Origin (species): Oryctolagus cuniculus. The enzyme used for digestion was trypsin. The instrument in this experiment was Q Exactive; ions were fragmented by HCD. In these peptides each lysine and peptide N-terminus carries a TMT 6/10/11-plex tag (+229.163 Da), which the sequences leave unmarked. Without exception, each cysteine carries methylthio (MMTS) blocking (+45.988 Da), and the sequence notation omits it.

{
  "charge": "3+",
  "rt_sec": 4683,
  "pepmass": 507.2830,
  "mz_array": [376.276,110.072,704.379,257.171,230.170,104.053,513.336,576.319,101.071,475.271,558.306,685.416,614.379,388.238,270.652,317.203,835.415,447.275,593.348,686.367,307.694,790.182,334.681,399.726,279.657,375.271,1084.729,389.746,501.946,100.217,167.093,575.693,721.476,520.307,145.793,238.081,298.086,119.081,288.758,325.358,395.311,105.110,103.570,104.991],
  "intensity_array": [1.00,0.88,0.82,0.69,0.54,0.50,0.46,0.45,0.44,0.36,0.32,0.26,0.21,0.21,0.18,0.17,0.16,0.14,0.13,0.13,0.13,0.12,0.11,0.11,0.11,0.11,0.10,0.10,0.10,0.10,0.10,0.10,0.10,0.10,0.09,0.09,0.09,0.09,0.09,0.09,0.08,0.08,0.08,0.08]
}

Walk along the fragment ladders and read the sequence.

Precursor record: m/z 507.2830 | charge 3+ | neutral mass 1518.827 Da.

Reading from the C-terminal end, the y series starts at water plus a proton (19.018):
y1 376.276: +357.258 = K(+229.16)
y2 513.336: +137.060 = H
y3 614.379: +101.043 = T
y4 685.416: +71.037 = A
From the final y ion to the whole peptide (MH+): 834.42 = residues left unassigned

We read the b series from the N-terminus, starting from a proton (1.007):
b1 317.203: +316.196 = S with the terminal +229.16
b2 388.238: +71.035 = A
b3 475.271: +87.033 = S
b4 576.319: +101.048 = T
b5 704.379: +128.060 = Q
b6 835.415: +131.036 = M

Peptide: SASTQMATHK | calculated mass: 1518.823 Da.

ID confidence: confident, 99%
Peak annotations:
  376.276 y1+
  110.072 imm(H)
  704.379 b5+
  257.171 y2++
  230.170 cleaved tag
  104.053 imm(M)
  513.336 y2+
  576.319 b4+
  101.071 imm(Q)
  475.271 b3+
  558.306 b4-H2O+
  685.416 y4+
  614.379 y3+
  388.238 b2+
  317.203 b1+
  835.415 b6+
  447.275 a3+
  686.367 b5-H2O+
  307.694 y3++
  399.726 y5-H2O++